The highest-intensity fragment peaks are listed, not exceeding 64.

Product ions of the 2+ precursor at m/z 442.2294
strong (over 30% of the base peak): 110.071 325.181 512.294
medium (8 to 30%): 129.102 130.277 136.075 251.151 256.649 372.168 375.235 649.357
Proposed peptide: YAHHLSR
Chance of being right: 95%
Chemical formula: C39H58N14O10
Intensity explained: 92%
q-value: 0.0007
Termini: one end was not made by the enzyme
Order not shown by the fragments: Y1-A2, L5-R7
Ions assigned:
  110.071 Imm-H
  136.075 Imm-Y
  251.151 internal HL
  256.649 y4++
  325.181 y5++
  372.168 b3
  375.235 y3
  512.294 y4
  649.357 y5

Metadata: This sample is of Mus musculus origin. Protease for the digest: trypsin. Acquisition: HCD on Orbitrap Exploris 480.